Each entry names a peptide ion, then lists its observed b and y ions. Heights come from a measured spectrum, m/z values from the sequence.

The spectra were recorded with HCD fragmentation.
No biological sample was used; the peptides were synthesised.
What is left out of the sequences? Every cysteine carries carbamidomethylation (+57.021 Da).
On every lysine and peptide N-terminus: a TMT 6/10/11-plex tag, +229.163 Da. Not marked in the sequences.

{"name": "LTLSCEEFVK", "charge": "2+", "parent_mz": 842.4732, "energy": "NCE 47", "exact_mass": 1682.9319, "ions": {"343.254": [999, "b1"], "376.276": [500, "y1"], "444.302": [859, "b2"], "475.344": [150, "y2"], "557.386": [270, "b3"], "622.413": [80, "y3"], "644.418": [210, "b4"], "751.455": [40, "y4"], "804.449": [90, "b5"], "880.498": [20, "y5"], "933.491": [130, "b6"], "1062.534": [90, "b7"]}}

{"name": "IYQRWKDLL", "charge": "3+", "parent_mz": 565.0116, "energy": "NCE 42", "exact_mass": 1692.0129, "ions": {"132.102": [178, "y1"], "245.186": [67, "y2"], "343.254": [999, "b1"], "395.742": [311, "b4 2+"], "488.782": [44, "b5 2+"], "506.318": [822, "b2"], "530.329": [44, "y6 2+"], "594.359": [222, "y7 2+"], "634.376": [378, "b3"], "667.411": [44, "b6 2+"], "675.890": [400, "y8 2+"], "717.471": [222, "y4"], "790.477": [133, "b4"], "903.550": [266, "y5"], "976.557": [111, "b5"]}}

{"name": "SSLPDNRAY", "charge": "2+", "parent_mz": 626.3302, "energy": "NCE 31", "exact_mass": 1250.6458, "ions": {"182.081": [30, "y1"], "253.118": [10, "y2"], "317.202": [50, "b1"], "404.234": [80, "b2"], "409.219": [20, "y3"], "500.275": [130, "b7 2+"], "517.318": [300, "b3"], "523.262": [999, "y4"], "535.793": [60, "b8 2+"], "614.371": [30, "b4"], "638.289": [40, "y5"], "729.398": [869, "b5"], "735.342": [110, "y6"], "843.441": [40, "b6"], "848.426": [10, "y7"], "935.458": [50, "y8"]}}

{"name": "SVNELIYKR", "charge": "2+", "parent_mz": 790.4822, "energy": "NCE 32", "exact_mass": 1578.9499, "ions": {"175.119": [709, "y1"], "317.202": [609, "b1"], "416.271": [390, "b2"], "461.308": [110, "y5 2+"], "530.314": [240, "b3"], "532.377": [150, "y2"], "659.356": [749, "b4"], "695.440": [350, "y3"], "703.426": [619, "b8 2+"], "772.440": [779, "b5"], "808.524": [340, "y4"], "885.524": [629, "b6"], "921.608": [709, "y5"], "1048.588": [260, "b7"], "1050.651": [240, "y6"], "1164.694": [589, "y7"], "1263.762": [599, "y8"], "1405.846": [999, "b8"]}}

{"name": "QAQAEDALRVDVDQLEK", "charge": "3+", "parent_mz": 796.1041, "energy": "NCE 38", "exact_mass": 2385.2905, "ions": {"253.163": [80, "y2 2+"], "358.229": [719, "b1"], "376.276": [839, "y1"], "429.266": [340, "b2"], "505.318": [430, "y2"], "538.295": [30, "y7 2+"], "557.324": [400, "b3"], "606.830": [230, "b9 2+"], "618.402": [270, "y3"], "628.362": [230, "b4"], "656.365": [40, "b10 2+"], "665.880": [60, "y9 2+"], "713.878": [769, "b11 2+"], "722.422": [50, "y10 2+"], "746.461": [719, "y4"], "757.404": [260, "b5"], "757.941": [959, "y11 2+"], "763.412": [110, "b12 2+"], "815.454": [180, "y12 2+"], "820.926": [999, "b13 2+"], "861.488": [260, "y5"], "872.431": [849, "b6"], "879.975": [50, "y13 2+"], "884.955": [180, "b14 2+"], "915.494": [170, "y14 2+"], "941.497": [80, "b15 2+"], "943.468": [350, "b7"], "960.556": [380, "y6"], "979.523": [90, "y15 2+"], "1006.018": [170, "b16 2+"], "1015.042": [490, "y16 2+"], "1056.552": [130, "b8"], "1075.583": [190, "y7"], "1174.652": [140, "y8"], "1426.749": [50, "b11"], "1640.844": [50, "b13"]}}

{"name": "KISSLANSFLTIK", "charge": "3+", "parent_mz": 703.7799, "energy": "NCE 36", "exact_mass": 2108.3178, "ions": {"294.218": [50, "b1 2+"], "350.760": [70, "b2 2+"], "376.276": [639, "y1"], "394.276": [100, "b3 2+"], "437.792": [330, "b4 2+"], "489.360": [460, "y2"], "494.334": [470, "b5 2+"], "529.852": [549, "b6 2+"], "586.874": [839, "b7 2+"], "590.407": [959, "y3"], "630.390": [999, "b8 2+"], "700.512": [40, "b2"], "703.492": [729, "y4"], "703.924": [470, "b9 2+"], "760.466": [230, "b10 2+"], "787.544": [30, "b3"], "810.990": [100, "b11 2+"], "850.560": [240, "y5"], "867.532": [10, "b12 2+"], "874.576": [70, "b4"], "937.592": [170, "y6"], "987.660": [100, "b5"], "1051.635": [140, "y7"], "1058.697": [110, "b6"], "1122.672": [100, "y8"], "1172.740": [90, "b7"], "1235.756": [10, "y9"], "1259.772": [70, "b8"], "1322.788": [20, "y10"], "1406.841": [40, "b9"], "1409.820": [20, "y11"], "1519.925": [20, "b10"], "1522.904": [10, "y12"]}}

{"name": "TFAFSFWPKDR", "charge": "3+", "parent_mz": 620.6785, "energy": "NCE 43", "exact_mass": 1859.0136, "ions": {"175.119": [999, "y1"], "290.146": [80, "y2"], "331.218": [320, "b1"], "372.732": [210, "y4 2+"], "465.772": [90, "y5 2+"], "478.286": [350, "b2"], "539.306": [40, "y6 2+"], "549.323": [659, "b3"], "582.822": [40, "y7 2+"], "647.404": [30, "y3"], "656.356": [50, "y8 2+"], "691.875": [60, "y9 2+"], "696.392": [400, "b4"], "744.457": [390, "y4"], "765.409": [330, "y10 2+"], "783.424": [509, "b5"], "843.458": [100, "b10 2+"], "1077.604": [60, "y6"], "1116.572": [40, "b7"], "1164.636": [80, "y7"], "1311.705": [60, "y8"], "1382.742": [40, "y9"], "1529.810": [20, "y10"]}}

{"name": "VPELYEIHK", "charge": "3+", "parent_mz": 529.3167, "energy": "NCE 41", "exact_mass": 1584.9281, "ions": {"257.171": [709, "y2 2+"], "313.713": [40, "y3 2+"], "329.239": [809, "b1"], "376.276": [999, "y1"], "426.291": [30, "b2"], "459.766": [20, "y5 2+"], "513.335": [819, "y2"], "555.334": [829, "b3"], "626.419": [180, "y3"], "629.356": [10, "y8 2+"], "668.418": [719, "b4"], "755.461": [100, "y4"], "831.481": [240, "b5"], "918.525": [40, "y5"], "960.524": [230, "b6"], "1073.608": [20, "b7"]}}

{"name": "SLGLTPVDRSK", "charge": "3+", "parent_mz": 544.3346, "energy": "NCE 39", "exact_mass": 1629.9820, "ions": {"310.208": [999, "y3 2+"], "317.202": [305, "b1"], "367.722": [42, "y4 2+"], "376.276": [200, "y1"], "430.286": [168, "b2"], "463.308": [421, "y2"], "465.782": [210, "y6 2+"], "487.308": [463, "b3"], "516.306": [84, "y7 2+"], "572.848": [42, "y8 2+"], "584.848": [137, "b9 2+"], "600.392": [631, "b4"], "601.359": [315, "y9 2+"], "619.409": [74, "y3"], "628.364": [32, "b10 2+"], "657.901": [273, "y10 2+"], "701.440": [841, "b5"], "734.436": [32, "y4"], "897.561": [42, "b7"], "930.557": [147, "y6"], "1012.588": [126, "b8"], "1031.605": [53, "y7"], "1201.710": [42, "y9"]}}

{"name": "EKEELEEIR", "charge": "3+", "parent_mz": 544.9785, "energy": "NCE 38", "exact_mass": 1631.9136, "ions": {"175.119": [490, "y1"], "288.203": [999, "y2"], "358.739": [40, "b2 2+"], "359.213": [60, "b1"], "417.246": [70, "y3"], "423.260": [80, "b3 2+"], "487.782": [280, "b4 2+"], "544.324": [180, "b5 2+"], "546.288": [20, "y4"], "608.845": [370, "b6 2+"], "637.861": [50, "y8 2+"], "659.372": [170, "y5"], "673.366": [440, "b7 2+"], "729.908": [70, "b8 2+"], "788.415": [20, "y6"], "917.457": [20, "y7"]}}

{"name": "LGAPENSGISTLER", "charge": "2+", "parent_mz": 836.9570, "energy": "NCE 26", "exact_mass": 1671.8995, "ions": {"175.119": [460, "y1"], "304.162": [30, "y2"], "343.254": [539, "b1"], "400.276": [260, "b2"], "417.246": [30, "y3"], "471.313": [999, "b3"], "518.293": [30, "y4"], "568.366": [10, "b4"], "601.804": [50, "y11 2+"], "605.325": [60, "y5"], "697.408": [160, "b5"], "718.409": [10, "y6"], "775.431": [50, "y7"], "811.451": [70, "b6"], "862.463": [50, "y8"], "898.483": [50, "b7"], "955.505": [80, "b8"], "976.506": [120, "y9"], "1068.589": [90, "b9"], "1105.548": [20, "y10"], "1155.621": [40, "b10"], "1202.601": [450, "y11"], "1273.638": [60, "y12"], "1330.660": [270, "y13"], "1369.752": [20, "b12"], "1498.795": [120, "b13"]}}

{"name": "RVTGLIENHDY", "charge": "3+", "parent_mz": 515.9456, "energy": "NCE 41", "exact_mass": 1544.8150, "ions": {"182.081": [100, "y1"], "193.639": [60, "b1 2+"], "293.697": [10, "b3 2+"], "297.108": [50, "y2"], "322.208": [100, "b4 2+"], "378.750": [330, "b5 2+"], "386.271": [50, "b1"], "434.167": [50, "y3"], "435.292": [400, "b6 2+"], "499.813": [979, "b7 2+"], "548.210": [20, "y4"], "556.835": [999, "b8 2+"], "643.409": [110, "b4"], "756.493": [430, "b5"], "869.577": [130, "b6"], "998.620": [190, "b7"], "1112.662": [60, "b8"]}}

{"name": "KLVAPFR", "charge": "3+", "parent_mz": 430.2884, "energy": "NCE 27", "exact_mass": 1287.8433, "ions": {"175.119": [440, "y1"], "294.218": [190, "b1 2+"], "350.760": [180, "b2 2+"], "400.294": [370, "b3 2+"], "419.240": [60, "y3"], "435.812": [999, "b4 2+"], "484.339": [160, "b5 2+"], "490.277": [140, "y4"], "557.873": [559, "b6 2+"], "589.346": [100, "y5"], "702.430": [80, "y6"]}}